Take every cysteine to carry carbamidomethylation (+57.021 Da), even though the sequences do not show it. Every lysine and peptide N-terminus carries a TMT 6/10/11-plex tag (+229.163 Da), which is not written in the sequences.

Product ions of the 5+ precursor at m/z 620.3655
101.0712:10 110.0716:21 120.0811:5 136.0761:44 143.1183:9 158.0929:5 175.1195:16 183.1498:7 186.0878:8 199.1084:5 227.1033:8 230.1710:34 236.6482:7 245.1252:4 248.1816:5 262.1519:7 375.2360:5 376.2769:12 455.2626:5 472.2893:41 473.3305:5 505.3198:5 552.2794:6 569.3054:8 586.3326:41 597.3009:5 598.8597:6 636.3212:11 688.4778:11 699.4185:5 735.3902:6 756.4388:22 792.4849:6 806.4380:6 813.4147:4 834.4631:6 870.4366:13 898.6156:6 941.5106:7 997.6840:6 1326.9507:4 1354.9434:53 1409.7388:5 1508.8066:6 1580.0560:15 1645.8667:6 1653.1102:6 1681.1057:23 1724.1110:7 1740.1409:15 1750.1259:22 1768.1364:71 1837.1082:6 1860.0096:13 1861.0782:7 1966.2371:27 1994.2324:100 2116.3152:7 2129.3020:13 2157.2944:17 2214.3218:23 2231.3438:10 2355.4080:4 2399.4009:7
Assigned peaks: 175.12 [y1 +R], 262.15 [y2 +S], 375.24 [y3 +I], 472.29 [y4 +P], 236.65 [y4++], 586.33 [y5 +N], 699.42 [y6 +I], 756.44 [y7 +G], 941.51 [y9 +GQ], 688.48 [b2 +TK], 898.62 [b4 +PI], 997.68 [b5 +V], 1354.94 [b6 +K], 1580.06 [b8 +PQ], 1681.11 [b9 +T], 1768.14 [b10 +S], 1994.23 [b12 +PE], 2157.29 [b13 +Y], 2214.32 [b14 +G], 2399.40 [b16 +QG], 158.09 [y1-NH3], 245.13 [y2-NH3], 455.26 [y4-NH3], 569.31 [y5-NH3], 1750.13 [b10-H2O], 1326.95 [a6], 1653.11 [a9], 1740.14 [a10], 1966.24 [a12], 2129.30 [a13], 186.09 [int GQ], 199.11 [int PE-CO], 227.10 [int PE], 101.07 [Imm-Q], 136.08 [Imm-Y], 230.17 [whole tag]
Peptide: TKPIVKPQTSPEYGQGINPISR
How sure: very strong, 99%
Modified residues: only the fixed ones
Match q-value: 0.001
From protein: Double-stranded RNA-binding protein Staufen homolog 1 (STAU1, O95793)
Position in protein: 269-290
Residues whose order the peaks leave open: T1-K2, P3-I4, P7-Q8, P11-E12

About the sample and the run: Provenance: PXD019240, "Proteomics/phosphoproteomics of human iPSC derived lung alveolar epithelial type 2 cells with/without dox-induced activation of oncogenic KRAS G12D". The sample under study is from Homo sapiens. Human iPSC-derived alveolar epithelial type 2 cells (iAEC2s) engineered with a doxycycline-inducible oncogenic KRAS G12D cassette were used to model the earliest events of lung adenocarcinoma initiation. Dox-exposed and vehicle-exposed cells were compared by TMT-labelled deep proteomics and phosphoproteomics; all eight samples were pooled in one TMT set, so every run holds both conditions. Sample conditions: strain: iPSC line with NKX2-1 GFP and SFTPC tdTomato reporters; material: iPSC-derived alveolar epithelial type 2 cells; genotype: doxycycline-inducible KRAS G12D in AAVS1; extract: whole proteome; tmt mix: doxycycline vs vehicle. Enzyme used for proteolysis: trypsin. Acquisition instrument: Q Exactive HF-X. Fragments with a clear isotope pattern were recalculated as singly charged ions.